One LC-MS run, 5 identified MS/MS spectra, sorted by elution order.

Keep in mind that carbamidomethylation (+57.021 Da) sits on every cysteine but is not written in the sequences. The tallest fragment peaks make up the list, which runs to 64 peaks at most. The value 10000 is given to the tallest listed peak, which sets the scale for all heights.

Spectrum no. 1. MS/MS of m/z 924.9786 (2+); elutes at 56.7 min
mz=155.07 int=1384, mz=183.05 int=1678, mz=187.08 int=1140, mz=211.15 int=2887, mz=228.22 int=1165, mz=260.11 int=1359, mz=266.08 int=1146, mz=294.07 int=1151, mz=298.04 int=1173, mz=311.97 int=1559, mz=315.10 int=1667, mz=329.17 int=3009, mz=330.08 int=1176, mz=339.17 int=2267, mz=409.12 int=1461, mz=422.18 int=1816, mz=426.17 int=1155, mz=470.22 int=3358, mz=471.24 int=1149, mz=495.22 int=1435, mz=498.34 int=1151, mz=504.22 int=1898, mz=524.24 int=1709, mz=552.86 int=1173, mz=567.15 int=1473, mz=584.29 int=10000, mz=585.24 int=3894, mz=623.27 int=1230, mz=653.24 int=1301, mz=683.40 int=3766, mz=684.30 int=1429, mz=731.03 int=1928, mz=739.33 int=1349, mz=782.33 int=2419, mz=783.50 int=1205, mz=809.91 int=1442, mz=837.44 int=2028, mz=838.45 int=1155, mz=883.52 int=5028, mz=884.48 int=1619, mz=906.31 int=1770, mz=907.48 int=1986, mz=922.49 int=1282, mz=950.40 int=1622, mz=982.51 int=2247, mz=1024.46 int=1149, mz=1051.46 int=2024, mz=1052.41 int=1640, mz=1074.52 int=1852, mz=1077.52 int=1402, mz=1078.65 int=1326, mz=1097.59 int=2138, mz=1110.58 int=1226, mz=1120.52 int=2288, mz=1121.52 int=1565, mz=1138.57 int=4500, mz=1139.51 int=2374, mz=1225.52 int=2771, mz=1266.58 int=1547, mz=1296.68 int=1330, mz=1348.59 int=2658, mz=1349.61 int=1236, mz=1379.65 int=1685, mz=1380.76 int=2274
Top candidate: HGAGVAMDGQDVQLPLLK - 90%
Annotated peaks:
mz=155.07 int=1384 = n/a, mz=183.05 int=1678 = n/a, mz=187.08 int=1140 = n/a, mz=211.15 int=2887 = n/a, mz=228.22 int=1165 = n/a, mz=260.11 int=1359 = y2, mz=266.08 int=1146 = b3, mz=294.07 int=1151 = n/a, mz=298.04 int=1173 = n/a, mz=311.97 int=1559 = n/a, mz=315.10 int=1667 = n/a, mz=329.17 int=3009 = n/a, mz=330.08 int=1176 = n/a, mz=339.17 int=2267 = n/a, mz=409.12 int=1461 = n/a, mz=422.18 int=1816 = b5, mz=426.17 int=1155 = n/a, mz=470.22 int=3358 = y4, mz=471.24 int=1149 = y4 isotope, mz=495.22 int=1435 = n/a, mz=498.34 int=1151 = n/a, mz=504.22 int=1898 = n/a, mz=524.24 int=1709 = n/a, mz=552.86 int=1173 = n/a, mz=567.15 int=1473 = n/a, mz=584.29 int=10000 = n/a, mz=585.24 int=3894 = n/a, mz=623.27 int=1230 = n/a, mz=653.24 int=1301 = n/a, mz=683.40 int=3766 = n/a, mz=684.30 int=1429 = n/a, mz=731.03 int=1928 = n/a, mz=739.33 int=1349 = b8, mz=782.33 int=2419 = n/a, mz=783.50 int=1205 = n/a, mz=809.91 int=1442 = n/a, mz=837.44 int=2028 = n/a, mz=838.45 int=1155 = n/a, mz=883.52 int=5028 = n/a, mz=884.48 int=1619 = n/a, mz=906.31 int=1770 = b10-H2O, mz=907.48 int=1986 = y8-H2O or b10-NH3, mz=922.49 int=1282 = n/a, mz=950.40 int=1622 = n/a, mz=982.51 int=2247 = n/a, mz=1024.46 int=1149 = n/a, mz=1051.46 int=2024 = n/a, mz=1052.41 int=1640 = n/a, mz=1074.52 int=1852 = n/a, mz=1077.52 int=1402 = n/a, mz=1078.65 int=1326 = n/a, mz=1097.59 int=2138 = n/a, mz=1110.58 int=1226 = y10, mz=1120.52 int=2288 = b12-H2O, mz=1121.52 int=1565 = b12-H2O isotope, mz=1138.57 int=4500 = b12, mz=1139.51 int=2374 = b12 isotope, mz=1225.52 int=2771 = y11, mz=1266.58 int=1547 = b13, mz=1296.68 int=1330 = n/a, mz=1348.59 int=2658 = n/a, mz=1349.61 int=1236 = n/a, mz=1379.65 int=1685 = b14, mz=1380.76 int=2274 = n/a

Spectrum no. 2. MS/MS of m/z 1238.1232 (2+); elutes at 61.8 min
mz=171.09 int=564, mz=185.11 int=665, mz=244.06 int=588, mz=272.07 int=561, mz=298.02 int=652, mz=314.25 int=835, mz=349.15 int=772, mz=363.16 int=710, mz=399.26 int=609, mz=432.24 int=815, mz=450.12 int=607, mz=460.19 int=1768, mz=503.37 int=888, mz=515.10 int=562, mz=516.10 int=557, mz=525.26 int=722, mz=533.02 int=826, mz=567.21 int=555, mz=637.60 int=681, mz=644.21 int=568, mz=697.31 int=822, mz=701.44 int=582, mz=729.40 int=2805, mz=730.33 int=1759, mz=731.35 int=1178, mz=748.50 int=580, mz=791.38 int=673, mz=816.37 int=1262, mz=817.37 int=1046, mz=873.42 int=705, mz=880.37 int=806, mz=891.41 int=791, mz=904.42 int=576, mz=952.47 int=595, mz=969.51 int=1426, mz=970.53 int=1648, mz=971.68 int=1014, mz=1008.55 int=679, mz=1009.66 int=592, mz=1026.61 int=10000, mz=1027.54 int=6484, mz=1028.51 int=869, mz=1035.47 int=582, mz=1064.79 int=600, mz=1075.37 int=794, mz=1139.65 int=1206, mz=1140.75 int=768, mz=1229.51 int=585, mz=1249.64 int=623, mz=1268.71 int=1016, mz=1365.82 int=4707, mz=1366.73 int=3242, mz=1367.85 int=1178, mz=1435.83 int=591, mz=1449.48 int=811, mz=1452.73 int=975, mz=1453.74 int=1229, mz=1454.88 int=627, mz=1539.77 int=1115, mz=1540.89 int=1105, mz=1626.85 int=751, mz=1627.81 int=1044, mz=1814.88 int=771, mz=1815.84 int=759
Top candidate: NSPSFQSTSSSPEIPLSPEATLAK - 99%
Annotated peaks:
mz=171.09 int=564 = n/a, mz=185.11 int=665 = b2-NH3, mz=244.06 int=588 = n/a, mz=272.07 int=561 = n/a, mz=298.02 int=652 = n/a, mz=314.25 int=835 = y3-NH3, mz=349.15 int=772 = n/a, mz=363.16 int=710 = n/a, mz=399.26 int=609 = n/a, mz=432.24 int=815 = y4, mz=450.12 int=607 = n/a, mz=460.19 int=1768 = n/a, mz=503.37 int=888 = y5, mz=515.10 int=562 = b5-H2O, mz=516.10 int=557 = n/a, mz=525.26 int=722 = n/a, mz=533.02 int=826 = n/a, mz=567.21 int=555 = n/a, mz=637.60 int=681 = n/a, mz=644.21 int=568 = b6-NH3, mz=697.31 int=822 = n/a, mz=701.44 int=582 = n/a, mz=729.40 int=2805 = y7, mz=730.33 int=1759 = n/a, mz=731.35 int=1178 = n/a, mz=748.50 int=580 = b7, mz=791.38 int=673 = n/a, mz=816.37 int=1262 = y8, mz=817.37 int=1046 = n/a, mz=873.42 int=705 = n/a, mz=880.37 int=806 = n/a, mz=891.41 int=791 = n/a, mz=904.42 int=576 = n/a, mz=952.47 int=595 = n/a, mz=969.51 int=1426 = n/a, mz=970.53 int=1648 = n/a, mz=971.68 int=1014 = n/a, mz=1008.55 int=679 = y10-H2O, mz=1009.66 int=592 = n/a, mz=1026.61 int=10000 = y10, mz=1027.54 int=6484 = y10 isotope, mz=1028.51 int=869 = n/a, mz=1035.47 int=582 = n/a, mz=1064.79 int=600 = n/a, mz=1075.37 int=794 = n/a, mz=1139.65 int=1206 = y11, mz=1140.75 int=768 = y11 isotope, mz=1229.51 int=585 = n/a, mz=1249.64 int=623 = n/a, mz=1268.71 int=1016 = y12, mz=1365.82 int=4707 = y13, mz=1366.73 int=3242 = y13 isotope, mz=1367.85 int=1178 = n/a, mz=1435.83 int=591 = y14-NH3, mz=1449.48 int=811 = n/a, mz=1452.73 int=975 = y14, mz=1453.74 int=1229 = n/a, mz=1454.88 int=627 = n/a, mz=1539.77 int=1115 = y15, mz=1540.89 int=1105 = y15 isotope, mz=1626.85 int=751 = y16, mz=1627.81 int=1044 = n/a, mz=1814.88 int=771 = y18, mz=1815.84 int=759 = n/a

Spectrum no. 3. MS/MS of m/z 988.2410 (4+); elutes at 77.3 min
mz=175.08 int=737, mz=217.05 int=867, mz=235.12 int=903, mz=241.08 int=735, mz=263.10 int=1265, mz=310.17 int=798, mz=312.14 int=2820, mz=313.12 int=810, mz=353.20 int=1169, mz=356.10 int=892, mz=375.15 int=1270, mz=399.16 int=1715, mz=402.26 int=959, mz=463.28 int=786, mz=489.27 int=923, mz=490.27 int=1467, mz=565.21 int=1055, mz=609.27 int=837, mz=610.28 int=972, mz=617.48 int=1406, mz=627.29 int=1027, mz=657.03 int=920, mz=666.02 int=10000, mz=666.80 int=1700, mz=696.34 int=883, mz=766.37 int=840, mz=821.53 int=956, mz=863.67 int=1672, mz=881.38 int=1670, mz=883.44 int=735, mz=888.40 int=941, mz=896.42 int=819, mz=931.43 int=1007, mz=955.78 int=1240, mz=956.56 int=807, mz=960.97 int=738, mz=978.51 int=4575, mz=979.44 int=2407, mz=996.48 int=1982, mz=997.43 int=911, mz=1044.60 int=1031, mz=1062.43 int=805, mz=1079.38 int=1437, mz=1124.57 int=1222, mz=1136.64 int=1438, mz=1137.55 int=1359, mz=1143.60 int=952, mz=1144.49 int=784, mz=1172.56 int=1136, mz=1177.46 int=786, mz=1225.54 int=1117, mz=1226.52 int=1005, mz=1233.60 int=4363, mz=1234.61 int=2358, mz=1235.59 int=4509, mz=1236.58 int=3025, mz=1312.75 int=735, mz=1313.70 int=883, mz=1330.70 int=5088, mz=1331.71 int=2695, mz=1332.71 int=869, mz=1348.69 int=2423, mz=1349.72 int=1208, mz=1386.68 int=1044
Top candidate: VYAENSAGLSSPSDPSKFTLAVSPVDPPGTPDYIDVTR - 90%
Annotated peaks:
mz=175.08 int=737 = y1, mz=217.05 int=867 = n/a, mz=235.12 int=903 = a2, mz=241.08 int=735 = n/a, mz=263.10 int=1265 = b2, mz=310.17 int=798 = n/a, mz=312.14 int=2820 = n/a, mz=313.12 int=810 = n/a, mz=353.20 int=1169 = n/a, mz=356.10 int=892 = n/a, mz=375.15 int=1270 = y3, mz=399.16 int=1715 = n/a, mz=402.26 int=959 = n/a, mz=463.28 int=786 = b4, mz=489.27 int=923 = n/a, mz=490.27 int=1467 = y4, mz=565.21 int=1055 = n/a, mz=609.27 int=837 = n/a, mz=610.28 int=972 = n/a, mz=617.48 int=1406 = y11++, mz=627.29 int=1027 = n/a, mz=657.03 int=920 = n/a, mz=666.02 int=10000 = y12++, mz=666.80 int=1700 = n/a, mz=696.34 int=883 = n/a, mz=766.37 int=840 = y6, mz=821.53 int=956 = y15++, mz=863.67 int=1672 = n/a, mz=881.38 int=1670 = y7, mz=883.44 int=735 = n/a, mz=888.40 int=941 = b9-NH3, mz=896.42 int=819 = n/a, mz=931.43 int=1007 = n/a, mz=955.78 int=1240 = n/a, mz=956.56 int=807 = n/a, mz=960.97 int=738 = b19-H2O++, mz=978.51 int=4575 = y8, mz=979.44 int=2407 = y8 isotope, mz=996.48 int=1982 = n/a, mz=997.43 int=911 = n/a, mz=1044.60 int=1031 = n/a, mz=1062.43 int=805 = n/a, mz=1079.38 int=1437 = b11 or y9, mz=1124.57 int=1222 = n/a, mz=1136.64 int=1438 = y10, mz=1137.55 int=1359 = n/a, mz=1143.60 int=952 = n/a, mz=1144.49 int=784 = n/a, mz=1172.56 int=1136 = n/a, mz=1177.46 int=786 = n/a, mz=1225.54 int=1117 = n/a, mz=1226.52 int=1005 = n/a, mz=1233.60 int=4363 = y11, mz=1234.61 int=2358 = y11 isotope, mz=1235.59 int=4509 = a13, mz=1236.58 int=3025 = n/a, mz=1312.75 int=735 = y12-H2O, mz=1313.70 int=883 = n/a, mz=1330.70 int=5088 = y12, mz=1331.71 int=2695 = y12 isotope, mz=1332.71 int=869 = n/a, mz=1348.69 int=2423 = n/a, mz=1349.72 int=1208 = n/a, mz=1386.68 int=1044 = n/a

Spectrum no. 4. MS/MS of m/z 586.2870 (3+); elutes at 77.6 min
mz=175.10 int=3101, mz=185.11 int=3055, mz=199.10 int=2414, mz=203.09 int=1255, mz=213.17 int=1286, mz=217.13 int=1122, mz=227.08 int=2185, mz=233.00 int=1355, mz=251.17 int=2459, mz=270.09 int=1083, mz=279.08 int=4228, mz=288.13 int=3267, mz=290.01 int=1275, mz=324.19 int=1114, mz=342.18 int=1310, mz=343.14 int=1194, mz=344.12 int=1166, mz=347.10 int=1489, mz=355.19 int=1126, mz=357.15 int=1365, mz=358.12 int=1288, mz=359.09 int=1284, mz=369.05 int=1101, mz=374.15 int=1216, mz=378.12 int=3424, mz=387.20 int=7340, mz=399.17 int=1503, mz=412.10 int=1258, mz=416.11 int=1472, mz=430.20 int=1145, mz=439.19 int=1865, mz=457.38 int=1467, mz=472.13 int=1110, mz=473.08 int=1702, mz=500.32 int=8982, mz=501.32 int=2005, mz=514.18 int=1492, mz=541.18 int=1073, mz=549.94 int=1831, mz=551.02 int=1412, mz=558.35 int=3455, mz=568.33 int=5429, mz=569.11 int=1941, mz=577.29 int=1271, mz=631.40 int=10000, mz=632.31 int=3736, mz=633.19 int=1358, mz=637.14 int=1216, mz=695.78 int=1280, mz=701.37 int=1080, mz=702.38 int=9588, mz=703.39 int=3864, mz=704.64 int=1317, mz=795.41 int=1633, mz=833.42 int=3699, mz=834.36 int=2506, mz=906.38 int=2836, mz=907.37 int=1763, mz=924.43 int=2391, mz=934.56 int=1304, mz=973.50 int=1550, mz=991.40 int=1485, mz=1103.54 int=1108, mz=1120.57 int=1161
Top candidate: YDVVCEGTMAMLVIR - 99%
Annotated peaks:
mz=175.10 int=3101 = y1, mz=185.11 int=3055 = n/a, mz=199.10 int=2414 = n/a, mz=203.09 int=1255 = n/a, mz=213.17 int=1286 = n/a, mz=217.13 int=1122 = n/a, mz=227.08 int=2185 = n/a, mz=233.00 int=1355 = n/a, mz=251.17 int=2459 = n/a, mz=270.09 int=1083 = n/a, mz=279.08 int=4228 = b2, mz=288.13 int=3267 = y2, mz=290.01 int=1275 = n/a, mz=324.19 int=1114 = n/a, mz=342.18 int=1310 = n/a, mz=343.14 int=1194 = n/a, mz=344.12 int=1166 = n/a, mz=347.10 int=1489 = n/a, mz=355.19 int=1126 = n/a, mz=357.15 int=1365 = n/a, mz=358.12 int=1288 = n/a, mz=359.09 int=1284 = n/a, mz=369.05 int=1101 = n/a, mz=374.15 int=1216 = n/a, mz=378.12 int=3424 = b3, mz=387.20 int=7340 = y3, mz=399.17 int=1503 = n/a, mz=412.10 int=1258 = b7++, mz=416.11 int=1472 = n/a, mz=430.20 int=1145 = n/a, mz=439.19 int=1865 = n/a, mz=457.38 int=1467 = n/a, mz=472.13 int=1110 = n/a, mz=473.08 int=1702 = n/a, mz=500.32 int=8982 = y4, mz=501.32 int=2005 = y4 isotope, mz=514.18 int=1492 = n/a, mz=541.18 int=1073 = n/a, mz=549.94 int=1831 = n/a, mz=551.02 int=1412 = n/a, mz=558.35 int=3455 = n/a, mz=568.33 int=5429 = n/a, mz=569.11 int=1941 = n/a, mz=577.29 int=1271 = n/a, mz=631.40 int=10000 = y5, mz=632.31 int=3736 = y5 isotope, mz=633.19 int=1358 = n/a, mz=637.14 int=1216 = b5, mz=695.78 int=1280 = n/a, mz=701.37 int=1080 = n/a, mz=702.38 int=9588 = y6, mz=703.39 int=3864 = y6 isotope, mz=704.64 int=1317 = n/a, mz=795.41 int=1633 = n/a, mz=833.42 int=3699 = y7, mz=834.36 int=2506 = y7 isotope, mz=906.38 int=2836 = n/a, mz=907.37 int=1763 = n/a, mz=924.43 int=2391 = b8, mz=934.56 int=1304 = y8, mz=973.50 int=1550 = y9-H2O, mz=991.40 int=1485 = y9, mz=1103.54 int=1108 = y10-NH3, mz=1120.57 int=1161 = y10

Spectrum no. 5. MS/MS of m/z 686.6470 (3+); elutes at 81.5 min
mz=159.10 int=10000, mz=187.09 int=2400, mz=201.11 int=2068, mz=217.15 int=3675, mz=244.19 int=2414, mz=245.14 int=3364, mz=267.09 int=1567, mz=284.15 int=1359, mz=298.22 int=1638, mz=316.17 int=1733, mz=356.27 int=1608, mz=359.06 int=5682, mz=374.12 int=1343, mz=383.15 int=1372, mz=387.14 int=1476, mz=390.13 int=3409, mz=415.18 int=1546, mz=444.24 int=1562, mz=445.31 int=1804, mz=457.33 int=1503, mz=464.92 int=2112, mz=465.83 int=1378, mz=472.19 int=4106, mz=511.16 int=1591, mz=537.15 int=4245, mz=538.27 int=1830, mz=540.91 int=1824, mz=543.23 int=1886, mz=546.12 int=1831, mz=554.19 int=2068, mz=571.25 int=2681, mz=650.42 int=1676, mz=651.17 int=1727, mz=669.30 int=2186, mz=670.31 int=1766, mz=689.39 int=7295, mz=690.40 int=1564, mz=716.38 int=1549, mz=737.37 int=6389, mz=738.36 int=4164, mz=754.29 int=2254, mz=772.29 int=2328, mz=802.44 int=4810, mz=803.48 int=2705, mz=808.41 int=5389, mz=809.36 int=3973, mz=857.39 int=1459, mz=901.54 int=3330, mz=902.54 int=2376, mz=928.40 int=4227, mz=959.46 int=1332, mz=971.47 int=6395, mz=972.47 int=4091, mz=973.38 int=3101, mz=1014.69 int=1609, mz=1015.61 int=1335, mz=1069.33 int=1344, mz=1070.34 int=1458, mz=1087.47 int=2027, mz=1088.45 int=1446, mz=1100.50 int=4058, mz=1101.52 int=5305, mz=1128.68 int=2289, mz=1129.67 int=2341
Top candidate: QAEAEGEGWEYASLFGWK - 90%
Annotated peaks:
mz=159.10 int=10000 = imm W, mz=187.09 int=2400 = n/a, mz=201.11 int=2068 = n/a, mz=217.15 int=3675 = n/a, mz=244.19 int=2414 = n/a, mz=245.14 int=3364 = n/a, mz=267.09 int=1567 = n/a, mz=284.15 int=1359 = n/a, mz=298.22 int=1638 = n/a, mz=316.17 int=1733 = y2-NH3, mz=356.27 int=1608 = n/a, mz=359.06 int=5682 = n/a, mz=374.12 int=1343 = n/a, mz=383.15 int=1372 = b4-NH3, mz=387.14 int=1476 = n/a, mz=390.13 int=3409 = y3, mz=415.18 int=1546 = n/a, mz=444.24 int=1562 = n/a, mz=445.31 int=1804 = n/a, mz=457.33 int=1503 = n/a, mz=464.92 int=2112 = n/a, mz=465.83 int=1378 = n/a, mz=472.19 int=4106 = n/a, mz=511.16 int=1591 = b5-H2O, mz=537.15 int=4245 = y4, mz=538.27 int=1830 = y4 isotope, mz=540.91 int=1824 = n/a, mz=543.23 int=1886 = n/a, mz=546.12 int=1831 = n/a, mz=554.19 int=2068 = n/a, mz=571.25 int=2681 = n/a, mz=650.42 int=1676 = y5, mz=651.17 int=1727 = n/a, mz=669.30 int=2186 = n/a, mz=670.31 int=1766 = n/a, mz=689.39 int=7295 = n/a, mz=690.40 int=1564 = n/a, mz=716.38 int=1549 = n/a, mz=737.37 int=6389 = y6, mz=738.36 int=4164 = n/a, mz=754.29 int=2254 = b8-H2O, mz=772.29 int=2328 = b8, mz=802.44 int=4810 = n/a, mz=803.48 int=2705 = n/a, mz=808.41 int=5389 = y7, mz=809.36 int=3973 = n/a, mz=857.39 int=1459 = n/a, mz=901.54 int=3330 = n/a, mz=902.54 int=2376 = n/a, mz=928.40 int=4227 = n/a, mz=959.46 int=1332 = n/a, mz=971.47 int=6395 = y8, mz=972.47 int=4091 = y8 isotope, mz=973.38 int=3101 = n/a, mz=1014.69 int=1609 = n/a, mz=1015.61 int=1335 = n/a, mz=1069.33 int=1344 = n/a, mz=1070.34 int=1458 = n/a, mz=1087.47 int=2027 = b10, mz=1088.45 int=1446 = b10 isotope, mz=1100.50 int=4058 = y9, mz=1101.52 int=5305 = n/a, mz=1128.68 int=2289 = n/a, mz=1129.67 int=2341 = n/a

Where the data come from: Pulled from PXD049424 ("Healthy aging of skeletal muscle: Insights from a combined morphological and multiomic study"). The sample derives from Homo sapiens. The sample: material: skeletal muscle biopsy; clinical group: healthy (no neuromuscular disorder); extract: whole tissue protein lysate, tryptic digest. Peptides were produced with trypsin as the protease. The spectra come from Orbitrap Fusion Lumos, and fragmentation was by HCD. MS2 resolution: low (0.5 m/z tolerance).